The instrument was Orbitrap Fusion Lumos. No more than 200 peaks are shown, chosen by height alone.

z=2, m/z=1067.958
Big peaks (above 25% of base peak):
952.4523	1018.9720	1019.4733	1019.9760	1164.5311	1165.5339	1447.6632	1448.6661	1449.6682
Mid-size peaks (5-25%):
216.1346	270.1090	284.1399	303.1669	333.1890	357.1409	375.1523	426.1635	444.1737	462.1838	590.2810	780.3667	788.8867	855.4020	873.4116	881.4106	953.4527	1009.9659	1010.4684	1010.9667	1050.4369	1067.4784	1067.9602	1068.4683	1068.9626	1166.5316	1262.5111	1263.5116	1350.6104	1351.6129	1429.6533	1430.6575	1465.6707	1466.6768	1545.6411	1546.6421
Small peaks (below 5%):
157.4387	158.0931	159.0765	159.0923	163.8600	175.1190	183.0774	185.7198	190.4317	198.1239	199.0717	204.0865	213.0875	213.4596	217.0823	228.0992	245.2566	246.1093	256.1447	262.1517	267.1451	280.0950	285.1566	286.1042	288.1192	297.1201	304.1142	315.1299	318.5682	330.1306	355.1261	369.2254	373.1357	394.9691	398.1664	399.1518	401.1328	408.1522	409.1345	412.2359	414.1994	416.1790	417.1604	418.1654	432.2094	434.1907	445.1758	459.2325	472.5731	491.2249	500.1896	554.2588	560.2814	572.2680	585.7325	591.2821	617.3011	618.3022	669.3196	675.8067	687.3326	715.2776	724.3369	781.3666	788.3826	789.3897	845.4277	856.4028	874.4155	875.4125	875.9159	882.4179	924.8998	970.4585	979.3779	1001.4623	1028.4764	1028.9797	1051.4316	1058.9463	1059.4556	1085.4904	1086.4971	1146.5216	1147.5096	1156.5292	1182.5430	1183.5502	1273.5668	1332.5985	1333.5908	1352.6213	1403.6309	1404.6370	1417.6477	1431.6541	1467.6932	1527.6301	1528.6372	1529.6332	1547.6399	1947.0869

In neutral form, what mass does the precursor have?
2133.901 Da, the result of (m/z minus 1.00728) times 2.

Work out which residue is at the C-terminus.
It is arginine (R).

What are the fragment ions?
175.1190 y1, 262.1517 y2, 333.1890 y3, 500.1896 y4, 715.2776 y7, 1050.4369 y10, 1262.5111 y12, 1545.6411 y14, 159.0765 b2, 288.1192 b3, 375.1523 b4, 462.1838 b5, 590.2810 b6, 687.3326 b7, 873.4116 b8, 970.4585 b9, 1085.4904 b10, 1156.5292 b11, 158.0931 y1-NH3, 459.2325 y5-H3PO4, 560.2814 y6-H3PO4, 617.3011 y7-H3PO4, 780.3667 y8-H3PO4, 881.4106 y9-H3PO4, 1164.5311 y12-H3PO4, 1350.6104 y13-H3PO4, 675.8067 y13-H3PO4²⁺, 1447.6632 y14-H3PO4, 1527.6301 y14-H2O, 724.3369 y14-H3PO4²⁺, 788.3826 y15-H3PO4²⁺, 270.1090 b3-H2O, 357.1409 b4-H2O, 444.1737 b5-H2O, 572.2680 b6-H2O, 669.3196 b7-H2O, 855.4020 b8-H2O, 952.4523 b9-H2O, 434.1907 a5, 845.4277 a8, 1018.9720 precursor-H3PO4²⁺, 1058.9463 precursor-H2O²⁺, 1067.9602 precursor²⁺, 198.1239 SK-H2O internal, 199.0717 SE-H2O internal, 213.0875 PD internal, 216.1346 SK internal, 217.0823 SE internal, 256.1447 PW-CO internal, 284.1399 PW internal, 285.1566 SSK-H2O internal, 286.1042 SES-H2O internal, 303.1669 SSK internal, 304.1142 SES internal, 412.2359 KPW internal, 432.2094 ESSK internal, 159.0923 imm(W), 445.1758 b5-H2O M+1, 591.2821 b6 M+1, 618.3022 y7-H3PO4 M+1, 781.3666 y8-H3PO4 M+1, 788.8867 y15-H3PO4²⁺ M+1, 789.3897 y15-H3PO4²⁺ M+2, 856.4028 b8-H2O M+1, 874.4155 b8 M+1, 875.4125 b8 M+2, 882.4179 y9-H3PO4 M+1, 953.4527 b9-H2O M+1, 1019.4733 precursor-H3PO4²⁺ M+1, 1019.9760 precursor-H3PO4²⁺ M+2, 1051.4316 y10 M+1, 1059.4556 precursor-H2O²⁺ M+1, 1068.4683 precursor²⁺ M+1, 1068.9626 precursor²⁺ M+2, 1086.4971 b10 M+1, 1165.5339 y12-H3PO4 M+1, 1166.5316 y12-H3PO4 M+2, 1263.5116 y12 M+1, 1351.6129 y13-H3PO4 M+1, 1352.6213 y13-H3PO4 M+2, 1448.6661 y14-H3PO4 M+1, 1449.6682 y14-H3PO4 M+2, 1528.6372 y14-H2O M+1, 1529.6332 y14-H2O M+2, 1546.6421 y14 M+1, 1547.6399 y14 M+2

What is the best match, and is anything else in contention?
ASESSKPWPDATYGTGS(ph)ASR
Estimated confidence: 0.95

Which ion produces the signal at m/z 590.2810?
The annotation at m/z 590.2810 is b6, which stands for the first 6 residues (ASESSK), charge 1+.

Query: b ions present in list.
b2, b3, b4, b5, b6, b7, b8, b9, b10 and b11.